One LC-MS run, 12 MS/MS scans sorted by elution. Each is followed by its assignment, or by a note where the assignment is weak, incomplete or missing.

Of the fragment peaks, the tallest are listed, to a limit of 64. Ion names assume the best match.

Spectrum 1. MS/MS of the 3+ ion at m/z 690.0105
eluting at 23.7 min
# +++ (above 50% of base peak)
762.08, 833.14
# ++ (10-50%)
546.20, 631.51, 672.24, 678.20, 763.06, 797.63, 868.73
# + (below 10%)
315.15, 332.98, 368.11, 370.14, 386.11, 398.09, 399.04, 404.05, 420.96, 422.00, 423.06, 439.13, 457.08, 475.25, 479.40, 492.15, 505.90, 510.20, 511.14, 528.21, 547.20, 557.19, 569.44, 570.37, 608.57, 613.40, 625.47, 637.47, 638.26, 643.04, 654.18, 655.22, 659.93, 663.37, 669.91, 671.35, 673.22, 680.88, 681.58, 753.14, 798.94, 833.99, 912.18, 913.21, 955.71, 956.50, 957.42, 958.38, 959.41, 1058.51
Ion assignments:
505.90	y9++
613.40	y11++
678.20	y12++
762.08	y14++
797.63	y15++
833.14	y16++
868.73	y17++
912.18	y18++
955.71	y19++
637.47	y19+++
404.05	b5+
475.25	b6+
546.20	b7+
631.51	y19-H2O+++
386.11	b5-H2O+
528.21	b7-H2O+
547.20	b7+ M+1
Peptide: ASSSAAAPAESKPQSEPVEPK [99%]

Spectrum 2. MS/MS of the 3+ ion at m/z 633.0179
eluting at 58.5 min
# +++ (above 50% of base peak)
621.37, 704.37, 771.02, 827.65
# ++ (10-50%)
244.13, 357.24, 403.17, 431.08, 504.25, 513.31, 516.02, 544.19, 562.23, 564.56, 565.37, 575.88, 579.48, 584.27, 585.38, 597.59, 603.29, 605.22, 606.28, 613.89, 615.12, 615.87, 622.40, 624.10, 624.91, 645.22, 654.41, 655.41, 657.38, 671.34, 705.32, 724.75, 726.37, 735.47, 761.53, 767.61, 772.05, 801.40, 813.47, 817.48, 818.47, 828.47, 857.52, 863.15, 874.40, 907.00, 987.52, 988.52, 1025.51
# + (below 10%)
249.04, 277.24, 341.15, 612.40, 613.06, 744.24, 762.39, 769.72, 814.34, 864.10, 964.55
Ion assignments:
244.13	y2+
357.24	y3+
584.27	y6+
671.34	y7+
615.12	b6+
564.56	b12++
613.89	b13++
657.38	b14++
735.47	b16++
771.02	b17++
827.65	b18++
Peptide: LQAQSSLAEAGAVSGVALPK [90%]

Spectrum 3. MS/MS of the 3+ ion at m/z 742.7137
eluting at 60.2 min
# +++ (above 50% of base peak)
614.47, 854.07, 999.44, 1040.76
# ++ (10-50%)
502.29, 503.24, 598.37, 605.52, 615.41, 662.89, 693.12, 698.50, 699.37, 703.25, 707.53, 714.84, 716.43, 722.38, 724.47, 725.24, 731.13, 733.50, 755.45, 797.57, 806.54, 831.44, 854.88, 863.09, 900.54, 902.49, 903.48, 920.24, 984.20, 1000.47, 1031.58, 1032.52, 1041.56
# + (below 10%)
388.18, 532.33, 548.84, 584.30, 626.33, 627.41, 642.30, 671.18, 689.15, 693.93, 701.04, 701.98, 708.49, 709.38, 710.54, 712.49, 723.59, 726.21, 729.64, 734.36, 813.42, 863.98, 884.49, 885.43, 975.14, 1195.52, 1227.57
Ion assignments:
388.18	y3+
502.29	y4+
615.41	y5+
716.43	y6+
831.44	y7+
902.49	y8+
1227.57	y11+
614.47	y11++
626.33	b5+
755.45	b6+
999.44	b8+
548.84	b9++
1195.52	b10+
662.89	b11++
698.50	b12++
806.54	b14++
863.09	b15++
920.24	b16++
984.20	b17++
1040.76	b18++
813.42	y7-H2O+
884.49	y8-H2O+
797.57	b14-H2O++
854.07	b15-H2O++
975.14	b17-H2O++
1031.58	y9+ or b18-H2O++
503.24	y4+ M+1
903.48	y8+ M+1
1000.47	b8+ M+1
Peptide: HVIYIEDEPVEADTLNQLK [99%]

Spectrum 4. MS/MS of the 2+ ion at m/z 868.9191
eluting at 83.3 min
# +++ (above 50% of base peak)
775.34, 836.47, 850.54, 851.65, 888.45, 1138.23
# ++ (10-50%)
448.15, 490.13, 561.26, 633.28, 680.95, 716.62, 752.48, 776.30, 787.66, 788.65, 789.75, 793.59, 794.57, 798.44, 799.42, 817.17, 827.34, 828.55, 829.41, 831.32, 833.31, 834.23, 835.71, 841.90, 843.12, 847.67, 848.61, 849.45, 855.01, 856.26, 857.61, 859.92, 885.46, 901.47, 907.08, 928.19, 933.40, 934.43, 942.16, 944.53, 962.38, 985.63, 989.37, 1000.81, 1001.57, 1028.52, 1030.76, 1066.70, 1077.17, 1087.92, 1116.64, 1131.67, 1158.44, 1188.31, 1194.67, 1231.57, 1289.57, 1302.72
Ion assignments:
448.15	y4+
561.26	y5+
775.34	y7+
888.45	y8+
1001.57	y9+
1116.64	y10+
1231.57	y11+
1302.72	y12+
849.45	b8+
962.38	b9+
1289.57	b12+
831.32	b8-H2O+
1158.44	b11-H2O+
859.92	precursor-H2O++
776.30	y7+ M+1
Peptide: FDATADDLIDVIEGSR [99%]

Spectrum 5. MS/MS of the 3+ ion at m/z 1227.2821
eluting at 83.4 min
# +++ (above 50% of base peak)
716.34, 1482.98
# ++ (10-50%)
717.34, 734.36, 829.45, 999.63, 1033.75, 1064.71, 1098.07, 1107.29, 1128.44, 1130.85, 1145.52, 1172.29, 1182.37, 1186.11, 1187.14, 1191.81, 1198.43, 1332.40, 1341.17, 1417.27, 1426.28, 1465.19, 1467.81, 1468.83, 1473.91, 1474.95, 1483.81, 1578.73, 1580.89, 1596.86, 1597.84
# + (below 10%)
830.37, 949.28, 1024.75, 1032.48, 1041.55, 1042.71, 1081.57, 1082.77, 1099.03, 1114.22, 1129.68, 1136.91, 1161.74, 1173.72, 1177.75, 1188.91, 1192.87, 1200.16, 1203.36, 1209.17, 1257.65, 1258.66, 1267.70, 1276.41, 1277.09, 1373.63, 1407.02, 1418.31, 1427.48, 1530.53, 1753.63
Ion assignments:
716.34	y6+
829.45	y7+
999.63	y9+
1257.65	y11+
1467.81	y13+
1596.86	y14+
1258.66	y22++
1373.63	y24++
949.28	b18++
1042.71	b19++
1277.09	b23++
1341.17	b24++
1426.28	b26++
1482.98	b27++
1753.63	b32++
1041.55	y18-H2O++
1033.75	b19-H2O++
1267.70	b23-H2O++
1417.27	b26-H2O++
1473.91	b27-H2O++
1098.07	b20-H2O++ or y19-H2O++
1107.29	y19++ or b20++
1580.89	y28++ or b15+
717.34	y6+ M+1
830.37	y7+ M+1
1468.83	y13+ M+1
1597.84	y14+ M+1
Peptide: IVGLHQNTATESTDITDTWEPLEEGLLPLETTR [90%]

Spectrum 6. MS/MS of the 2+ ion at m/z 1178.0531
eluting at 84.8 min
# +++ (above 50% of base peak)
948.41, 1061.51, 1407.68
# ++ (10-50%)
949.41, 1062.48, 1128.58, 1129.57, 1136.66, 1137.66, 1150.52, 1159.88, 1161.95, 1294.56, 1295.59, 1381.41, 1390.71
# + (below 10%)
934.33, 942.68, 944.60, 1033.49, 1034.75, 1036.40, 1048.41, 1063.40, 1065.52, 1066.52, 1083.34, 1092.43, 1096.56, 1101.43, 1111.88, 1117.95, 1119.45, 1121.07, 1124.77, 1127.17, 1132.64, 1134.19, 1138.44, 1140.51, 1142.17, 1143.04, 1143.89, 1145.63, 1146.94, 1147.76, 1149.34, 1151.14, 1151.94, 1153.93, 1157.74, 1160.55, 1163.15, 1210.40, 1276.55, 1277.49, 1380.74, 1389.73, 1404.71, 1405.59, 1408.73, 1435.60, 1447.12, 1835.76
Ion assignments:
948.41	y8+
1061.51	y9+
1160.55	y10+
1404.71	y12+
1835.76	y16+
1048.41	b9+
1294.56	b11+
1407.68	b12+
934.33	b8-NH3+
1276.55	b11-H2O+
1277.49	b11-NH3+
1389.73	b12-H2O+
1390.71	b12-NH3+
949.41	y8+ M+1
1062.48	y9+ M+1
1295.59	b11+ M+1
1405.59	y12+ M+1
1408.73	b12+ M+1
Peptide: FLQMSDDNPFVIPEMDSTLR [90%]

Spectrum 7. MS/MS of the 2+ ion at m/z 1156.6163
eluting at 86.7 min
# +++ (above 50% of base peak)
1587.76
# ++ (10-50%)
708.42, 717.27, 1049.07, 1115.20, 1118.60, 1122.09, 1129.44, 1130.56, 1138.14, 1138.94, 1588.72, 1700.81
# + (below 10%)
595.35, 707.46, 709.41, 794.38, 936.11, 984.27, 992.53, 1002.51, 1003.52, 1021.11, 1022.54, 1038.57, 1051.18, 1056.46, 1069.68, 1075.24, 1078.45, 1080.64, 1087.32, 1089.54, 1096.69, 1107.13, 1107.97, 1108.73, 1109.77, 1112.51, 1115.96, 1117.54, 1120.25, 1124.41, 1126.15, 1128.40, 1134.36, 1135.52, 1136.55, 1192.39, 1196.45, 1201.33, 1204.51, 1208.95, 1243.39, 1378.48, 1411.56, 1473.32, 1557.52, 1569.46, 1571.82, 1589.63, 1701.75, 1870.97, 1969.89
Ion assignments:
717.27	y7+
1002.51	y9+
1117.54	y10+
1204.51	y11+
1587.76	y15+
1700.81	y16+
1870.97	y18+
936.11	y18++
992.53	y19++
1969.89	b19+
595.35	b6-NH3+
707.46	b7-H2O+
708.42	b7-NH3+
1080.64	a11+
709.41	b7-NH3+ M+1
1588.72	y15+ M+1
1701.75	y16+ M+1
Peptide: LNTLGLLPTNASDWVSSLSPAR [90%]

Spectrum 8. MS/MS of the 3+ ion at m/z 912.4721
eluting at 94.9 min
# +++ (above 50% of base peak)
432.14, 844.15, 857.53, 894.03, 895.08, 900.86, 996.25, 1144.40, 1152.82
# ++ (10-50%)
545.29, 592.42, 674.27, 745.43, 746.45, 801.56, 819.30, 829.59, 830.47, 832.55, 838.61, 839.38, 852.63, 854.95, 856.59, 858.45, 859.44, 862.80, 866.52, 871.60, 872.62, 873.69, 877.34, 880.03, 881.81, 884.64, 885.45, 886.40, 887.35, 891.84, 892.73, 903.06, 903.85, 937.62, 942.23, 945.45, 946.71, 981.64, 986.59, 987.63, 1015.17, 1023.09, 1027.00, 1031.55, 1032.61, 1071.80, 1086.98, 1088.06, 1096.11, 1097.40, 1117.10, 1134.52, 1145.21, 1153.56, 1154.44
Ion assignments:
432.14	y4+
545.29	y5+
674.27	y6+
745.43	y7+
844.15	y8+
986.59	y10+
857.53	b9+
946.71	b19++
996.25	b20++
1031.55	b21++
1096.11	b22++
1152.82	b23++
858.45	b9+ M+1
Peptide: TALQDAASVSLLM[Oxidation]TTTEAAVAELPSTK [90%]

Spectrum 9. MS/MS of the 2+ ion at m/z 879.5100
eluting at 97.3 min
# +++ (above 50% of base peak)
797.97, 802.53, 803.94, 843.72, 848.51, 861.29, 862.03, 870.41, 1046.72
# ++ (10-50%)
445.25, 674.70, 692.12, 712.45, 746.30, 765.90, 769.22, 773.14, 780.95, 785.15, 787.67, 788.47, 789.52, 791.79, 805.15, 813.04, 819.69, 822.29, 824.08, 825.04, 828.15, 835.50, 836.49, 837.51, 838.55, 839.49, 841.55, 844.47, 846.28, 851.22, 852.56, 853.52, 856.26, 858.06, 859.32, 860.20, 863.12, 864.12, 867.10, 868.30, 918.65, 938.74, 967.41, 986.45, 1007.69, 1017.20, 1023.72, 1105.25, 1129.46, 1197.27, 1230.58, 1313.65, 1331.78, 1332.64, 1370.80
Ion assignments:
445.25	y5+
1046.72	y10+
1230.58	y12+
1331.78	y13+
851.22	y17++
712.45	b8+
841.55	b9+
1313.65	b13+
1370.80	b14+
870.41	precursor-H2O++
1332.64	y13+ M+1
Peptide: GAQGLTAIEVFLLGAVAK [65%]; alternatively GAQGLTALEVFLLGAVAK [25%]
Leucine and isoleucine cannot be told apart here.

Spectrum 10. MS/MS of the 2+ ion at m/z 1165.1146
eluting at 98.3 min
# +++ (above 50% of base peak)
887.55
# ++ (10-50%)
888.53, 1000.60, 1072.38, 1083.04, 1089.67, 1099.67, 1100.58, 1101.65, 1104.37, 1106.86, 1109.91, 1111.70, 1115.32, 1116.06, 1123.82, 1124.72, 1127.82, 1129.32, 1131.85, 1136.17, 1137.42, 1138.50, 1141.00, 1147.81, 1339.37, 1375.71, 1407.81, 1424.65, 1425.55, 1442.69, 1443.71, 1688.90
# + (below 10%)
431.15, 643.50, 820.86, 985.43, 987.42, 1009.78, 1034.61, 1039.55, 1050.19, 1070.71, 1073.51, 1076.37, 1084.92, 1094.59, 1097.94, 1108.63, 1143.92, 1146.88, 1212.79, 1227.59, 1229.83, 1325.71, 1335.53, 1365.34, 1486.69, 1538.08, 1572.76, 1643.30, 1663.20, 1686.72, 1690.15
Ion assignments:
431.15	y4+
643.50	y6+
887.55	y8+
1100.58	y10+
1486.69	y14+
1688.90	y16+
1229.83	b12+
1442.69	b14+
1686.72	b16+
1325.71	b13-H2O+
1424.65	b14-H2O+
888.53	y8+ M+1
1101.65	y10+ M+1
1425.55	b14-H2O+ M+1
1443.71	b14+ M+1
Peptide: ELDGLLSDDSLANVPFLVLGNK [90%]

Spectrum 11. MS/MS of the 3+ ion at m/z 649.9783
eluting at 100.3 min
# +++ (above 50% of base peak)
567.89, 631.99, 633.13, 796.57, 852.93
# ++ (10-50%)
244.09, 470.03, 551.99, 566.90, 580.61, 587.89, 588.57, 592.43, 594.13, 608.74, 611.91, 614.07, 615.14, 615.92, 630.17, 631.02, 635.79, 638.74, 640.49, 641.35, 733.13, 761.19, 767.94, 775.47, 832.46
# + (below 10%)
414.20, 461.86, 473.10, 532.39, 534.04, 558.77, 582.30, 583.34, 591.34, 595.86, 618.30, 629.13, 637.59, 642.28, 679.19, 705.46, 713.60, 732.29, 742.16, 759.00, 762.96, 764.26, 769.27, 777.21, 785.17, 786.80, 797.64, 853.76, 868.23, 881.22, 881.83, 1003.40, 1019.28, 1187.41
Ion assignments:
244.09	y2+
414.20	y4+
614.07	y6+
761.19	y7+
832.46	y8+
473.10	y9++
630.17	y12++
868.23	y17++
1003.40	b10+
558.77	b11++
1187.41	b12+
594.13	b12++
732.29	b14++
767.94	b15++
796.57	b16++
852.93	b17++
785.17	b8-H2O+
615.14	y6+ M+1
Peptide: DPGAAMM[Oxidation]LAELAM[Oxidation]EAGLPK [60%]; alternatively DPGAAM[Oxidation]MLAELAM[Oxidation]EAGLPK [30%]
Same sequence; the site is what is uncertain.

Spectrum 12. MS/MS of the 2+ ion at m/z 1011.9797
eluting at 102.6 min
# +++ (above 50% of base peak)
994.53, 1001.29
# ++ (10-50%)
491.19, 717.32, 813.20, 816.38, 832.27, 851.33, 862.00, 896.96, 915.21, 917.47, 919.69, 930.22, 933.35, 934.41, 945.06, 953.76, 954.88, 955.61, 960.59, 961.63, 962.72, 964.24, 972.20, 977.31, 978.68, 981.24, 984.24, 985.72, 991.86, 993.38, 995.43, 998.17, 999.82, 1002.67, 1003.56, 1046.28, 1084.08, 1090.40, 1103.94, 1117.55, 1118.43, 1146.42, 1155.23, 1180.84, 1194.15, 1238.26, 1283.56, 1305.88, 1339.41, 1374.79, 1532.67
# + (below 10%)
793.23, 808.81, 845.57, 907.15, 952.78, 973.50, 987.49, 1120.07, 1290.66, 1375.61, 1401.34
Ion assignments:
491.19	y4+
717.32	y6+
933.35	y8+
1117.55	y10+
917.47	y18++
977.31	b10+
1090.40	b11+
1532.67	b15+
Peptide: [Acetyl]-M[Oxidation]EGSSGLDAAIESLLNTEK [90%]

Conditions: Only two runs are present: one labelled as a control and one labelled 'PDSSalt', probably a salt treatment or a different sample type. Enzymatic digestion was performed using trypsin. The fragmentation method was CID. Fragment m/z values are accurate only to about 0.5.